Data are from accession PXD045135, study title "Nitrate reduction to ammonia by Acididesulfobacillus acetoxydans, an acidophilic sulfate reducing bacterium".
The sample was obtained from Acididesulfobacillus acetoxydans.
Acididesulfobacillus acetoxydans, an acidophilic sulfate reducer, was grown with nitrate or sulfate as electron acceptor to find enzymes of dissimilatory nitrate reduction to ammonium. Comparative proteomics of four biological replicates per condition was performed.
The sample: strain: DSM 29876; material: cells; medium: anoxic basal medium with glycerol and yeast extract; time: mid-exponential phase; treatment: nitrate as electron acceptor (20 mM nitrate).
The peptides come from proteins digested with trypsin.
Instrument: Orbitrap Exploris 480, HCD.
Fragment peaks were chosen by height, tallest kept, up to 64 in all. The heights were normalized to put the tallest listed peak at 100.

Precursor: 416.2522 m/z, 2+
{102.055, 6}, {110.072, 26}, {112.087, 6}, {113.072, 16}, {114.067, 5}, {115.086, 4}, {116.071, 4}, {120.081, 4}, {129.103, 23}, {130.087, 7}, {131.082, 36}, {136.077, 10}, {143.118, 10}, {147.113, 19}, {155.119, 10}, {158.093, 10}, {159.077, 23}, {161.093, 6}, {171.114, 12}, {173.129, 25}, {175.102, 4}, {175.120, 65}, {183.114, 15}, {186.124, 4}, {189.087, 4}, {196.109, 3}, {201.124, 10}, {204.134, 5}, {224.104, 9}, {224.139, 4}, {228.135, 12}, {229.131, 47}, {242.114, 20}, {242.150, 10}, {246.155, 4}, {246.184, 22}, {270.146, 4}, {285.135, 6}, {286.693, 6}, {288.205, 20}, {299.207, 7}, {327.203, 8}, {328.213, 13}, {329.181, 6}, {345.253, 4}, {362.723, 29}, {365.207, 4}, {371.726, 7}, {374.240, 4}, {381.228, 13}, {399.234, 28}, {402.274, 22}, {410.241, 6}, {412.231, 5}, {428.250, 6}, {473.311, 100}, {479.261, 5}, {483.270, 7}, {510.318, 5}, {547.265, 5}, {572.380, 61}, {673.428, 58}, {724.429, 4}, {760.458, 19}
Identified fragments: 129.103: y1-H2O+, 130.087: y1-NH3+, 131.082: a2+, 143.118: internal VA-CO, 147.113: y1+, 159.077: b2+, 161.093: internal ST-CO, 171.114: internal VA, 173.129: internal TV-CO, 183.114: internal TV-H2O, 189.087: internal ST, 201.124: internal TV, 228.135: internal VAG, 242.114: b3-H2O+, 246.184: y2+, 286.693: y6++, 327.203: internal VAGV, 328.213: y7-H2O++, 329.181: internal TVAG, 345.253: y3+, 371.726: y8-H2O++, 402.274: y4+, 473.311: y5+, 572.380: y6+, 673.428: y7+, 760.458: y8+
Peptide call: ASTVAGVVK - very high
Molecular formula: C36H66N10O12
Theoretical neutral mass: 830.4862 Da
Error: +4.4 ppm
Bonds covered: 8 of 8
Taxon: Acididesulfobacillus acetoxydans
Neutral mass: 830.490 Da
Order not shown by the fragments: none